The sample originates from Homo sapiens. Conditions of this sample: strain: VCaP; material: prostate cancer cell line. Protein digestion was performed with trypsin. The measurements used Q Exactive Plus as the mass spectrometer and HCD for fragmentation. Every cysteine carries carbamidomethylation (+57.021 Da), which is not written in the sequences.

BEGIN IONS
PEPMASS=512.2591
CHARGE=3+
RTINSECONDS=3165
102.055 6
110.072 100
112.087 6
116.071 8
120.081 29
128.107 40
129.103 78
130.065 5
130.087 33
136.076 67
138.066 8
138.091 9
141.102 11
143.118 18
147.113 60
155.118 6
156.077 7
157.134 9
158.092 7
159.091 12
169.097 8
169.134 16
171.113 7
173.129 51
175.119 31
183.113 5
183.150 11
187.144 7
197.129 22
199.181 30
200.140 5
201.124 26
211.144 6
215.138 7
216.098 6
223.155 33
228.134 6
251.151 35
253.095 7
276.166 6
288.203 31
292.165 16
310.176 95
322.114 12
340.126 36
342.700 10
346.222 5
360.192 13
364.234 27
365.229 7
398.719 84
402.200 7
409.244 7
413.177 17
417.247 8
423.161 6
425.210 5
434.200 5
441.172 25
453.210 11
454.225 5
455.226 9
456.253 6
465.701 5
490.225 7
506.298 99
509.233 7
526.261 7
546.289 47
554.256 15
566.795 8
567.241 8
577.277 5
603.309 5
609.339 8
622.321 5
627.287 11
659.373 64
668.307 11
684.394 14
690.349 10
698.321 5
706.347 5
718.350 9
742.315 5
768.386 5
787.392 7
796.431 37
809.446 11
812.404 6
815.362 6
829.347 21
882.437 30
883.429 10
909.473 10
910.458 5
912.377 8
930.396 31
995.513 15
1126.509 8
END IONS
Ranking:
1. VTSDHINFDPVYK 99%
Molecular formula: C70H103N17O22
Monoisotopic mass: 1533.7464 Da
Cleavages seen: 10 of 12
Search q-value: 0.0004
From protein: Interleukin-6 receptor subunit beta (IL6ST, P40189)
Order taken from the database: S3-D4, F8-D9
Labelled peaks:
110.072: H immonium
120.081: F immonium
129.103: y1-H2O
130.087: y1-NH3
136.076: Y immonium
147.113: y1
173.129: a2
183.113: b2-H2O
201.124: b2
292.165: y2-H2O
310.176: y2
322.114: internal SDH-H2O
340.126: internal SDH
360.192: internal PVY
409.244: y3
441.172: internal TSDH
453.210: internal SDHI
506.298: y4
566.795: y9^2
603.309: y5-H2O
718.350: y12^2
768.386: y6
882.437: y7
995.513: y8
1126.509: b10
Apparently also in the isolation window: LLHIEELR, charge 2, m/z 511.80; its peaks: y1 175.119, y2 288.203, b3 364.234, y3 417.247, y4 546.289, y5 659.373, y6 796.431